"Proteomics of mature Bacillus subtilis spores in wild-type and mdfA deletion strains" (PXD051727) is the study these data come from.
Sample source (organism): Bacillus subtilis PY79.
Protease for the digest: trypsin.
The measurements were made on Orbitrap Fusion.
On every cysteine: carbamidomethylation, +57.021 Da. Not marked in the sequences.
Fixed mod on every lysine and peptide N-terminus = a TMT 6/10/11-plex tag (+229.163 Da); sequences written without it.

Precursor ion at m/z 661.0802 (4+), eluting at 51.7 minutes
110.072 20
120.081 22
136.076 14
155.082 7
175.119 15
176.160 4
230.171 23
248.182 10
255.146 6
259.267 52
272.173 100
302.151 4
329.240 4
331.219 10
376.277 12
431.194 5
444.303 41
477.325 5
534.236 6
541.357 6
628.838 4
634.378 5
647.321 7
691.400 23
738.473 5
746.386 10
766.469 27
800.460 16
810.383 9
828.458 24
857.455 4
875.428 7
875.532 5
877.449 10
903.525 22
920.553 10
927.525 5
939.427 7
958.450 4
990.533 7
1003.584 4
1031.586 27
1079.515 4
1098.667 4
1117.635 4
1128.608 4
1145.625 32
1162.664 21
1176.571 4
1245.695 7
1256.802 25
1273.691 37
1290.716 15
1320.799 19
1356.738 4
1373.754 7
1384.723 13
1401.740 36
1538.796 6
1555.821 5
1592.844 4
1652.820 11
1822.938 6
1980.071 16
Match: TLPPQHQNQQPGFEYLM(ox)DPR (secure)
PTMs: oxidation on M17 | Calculated mass: 2640.2958 Da | Mass error: -1.5 ppm | Explained intensity: 64% | Bond coverage: 16 of 19
Peak assignments:
110.072 20 imm. H
120.081 22 imm. F
136.076 14 imm. Y
155.082 7 PG internal
175.119 15 y1+
176.160 4 n/a
230.171 23 whole tag
248.182 10 n/a
255.146 6 y2-NH3+
259.267 52 n/a
272.173 100 y2+
302.151 4 PGF internal
329.240 4 n/a
331.219 10 b1+
376.277 12 n/a
431.194 5 PGFE internal
444.303 41 b2+
477.325 5 n/a
534.236 6 y4+
541.357 6 b3+
628.838 4 b9-NH3++
634.378 5 n/a
647.321 7 y5+
691.400 23 n/a
738.473 5 a5+
746.386 10 y6-CH4SO+
766.469 27 b5+
800.460 16 n/a
810.383 9 y6+
828.458 24 n/a
857.455 4 n/a
875.428 7 y7-CH4SO+
875.532 5 a6+
877.449 10 n/a
903.525 22 b6+
920.553 10 n/a
927.525 5 n/a
939.427 7 y7+
958.450 4 n/a
990.533 7 n/a
1003.584 4 n/a
1031.586 27 b7+
1079.515 4 y9-CH4SO+
1098.667 4 n/a
1117.635 4 a8+
1128.608 4 b8-NH3+
1145.625 32 b8+
1162.664 21 n/a
1176.571 4 b18-H2O++
1245.695 7 a9+
1256.802 25 n/a
1273.691 37 b9+
1290.716 15 n/a
1320.799 19 n/a
1356.738 4 n/a
1373.754 7 a10+
1384.723 13 b10-NH3+
1401.740 36 b10+
1538.796 6 b12-NH3+
1555.821 5 b12+
1592.844 4 n/a
1652.820 11 n/a
1822.938 6 n/a
1980.071 16 n/a